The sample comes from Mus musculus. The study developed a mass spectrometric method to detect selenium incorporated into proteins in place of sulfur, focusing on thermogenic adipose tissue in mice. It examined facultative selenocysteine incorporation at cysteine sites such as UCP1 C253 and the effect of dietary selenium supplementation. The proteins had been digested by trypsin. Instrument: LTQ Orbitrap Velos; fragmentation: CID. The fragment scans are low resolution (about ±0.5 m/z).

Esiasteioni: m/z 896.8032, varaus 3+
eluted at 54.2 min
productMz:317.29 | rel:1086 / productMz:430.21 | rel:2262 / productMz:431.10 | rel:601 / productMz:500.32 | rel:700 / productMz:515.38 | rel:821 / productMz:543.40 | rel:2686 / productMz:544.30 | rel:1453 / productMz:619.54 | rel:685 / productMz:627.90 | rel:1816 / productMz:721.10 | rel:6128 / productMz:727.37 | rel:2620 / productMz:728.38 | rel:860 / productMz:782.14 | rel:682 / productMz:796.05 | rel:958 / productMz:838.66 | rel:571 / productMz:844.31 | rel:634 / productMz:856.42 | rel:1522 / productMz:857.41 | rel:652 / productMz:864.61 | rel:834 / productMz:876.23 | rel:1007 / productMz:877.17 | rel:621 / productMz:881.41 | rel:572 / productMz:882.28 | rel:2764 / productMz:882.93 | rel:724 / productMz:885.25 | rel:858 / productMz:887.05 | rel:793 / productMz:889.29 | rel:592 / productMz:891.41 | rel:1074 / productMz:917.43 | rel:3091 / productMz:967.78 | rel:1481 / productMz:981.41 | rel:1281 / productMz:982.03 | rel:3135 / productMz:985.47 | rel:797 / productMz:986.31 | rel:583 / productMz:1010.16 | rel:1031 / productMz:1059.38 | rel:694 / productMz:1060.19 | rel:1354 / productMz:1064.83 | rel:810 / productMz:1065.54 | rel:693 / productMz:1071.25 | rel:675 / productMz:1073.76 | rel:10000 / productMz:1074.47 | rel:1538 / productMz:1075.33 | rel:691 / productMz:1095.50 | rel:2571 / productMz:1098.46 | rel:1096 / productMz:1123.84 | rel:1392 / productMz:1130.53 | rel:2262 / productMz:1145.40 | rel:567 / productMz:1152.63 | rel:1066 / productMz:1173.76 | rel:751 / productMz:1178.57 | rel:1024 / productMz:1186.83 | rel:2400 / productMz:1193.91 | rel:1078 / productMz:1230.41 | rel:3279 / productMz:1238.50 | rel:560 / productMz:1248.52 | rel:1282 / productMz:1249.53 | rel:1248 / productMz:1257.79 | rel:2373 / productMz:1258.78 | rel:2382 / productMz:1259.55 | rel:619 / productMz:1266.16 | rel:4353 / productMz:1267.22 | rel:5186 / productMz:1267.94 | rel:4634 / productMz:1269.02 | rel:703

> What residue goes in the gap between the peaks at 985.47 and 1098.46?
The match is leucine or isoleucine (L/I): gap 112.99, residue mass 113.08.

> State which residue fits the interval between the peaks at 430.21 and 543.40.
It works out to 113.19, which fits leucine or isoleucine (L/I) (residue mass 113.08).

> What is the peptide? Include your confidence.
{"[TMT6plex]-SLLPNYTTEGERLEEGVAGGPNR": 0.99}

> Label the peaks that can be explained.
ion	m/z
y20²⁺	1073.76
y14²⁺	721.10
b6 or b14²⁺	917.43
b3	543.40
y8	727.37
b18²⁺	1095.50
y22²⁺	1186.83
b22²⁺	1257.79
b2	430.21
y21²⁺	1130.53
y12²⁺	627.90
y9	856.42
y18²⁺	967.78
b19²⁺	1123.84
b9 or b22-H2O²⁺	1248.52
b15²⁺	981.41
y11	1098.46
b1	317.29
b16²⁺	1010.16
b12²⁺	796.05
y8 isotope	728.38
a3	515.38
y10	985.47
y5	500.32
b17²⁺	1059.38
y9 isotope	857.41
b2 isotope	431.10
y10 isotope	986.31

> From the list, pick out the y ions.
y5, y8, y9, y10, y11, y12, y14, y18, y20, y21 and y22.

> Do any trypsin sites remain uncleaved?
Yes; the enzyme missed 1, after R12.

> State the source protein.
Ribosome quality control complex subunit TCF25 (Tcf25, Q8R3L2), residues 616 to 638.

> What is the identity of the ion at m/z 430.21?
mz=430.21; ion=b2; description=the first 2 residues (SL), charge 1+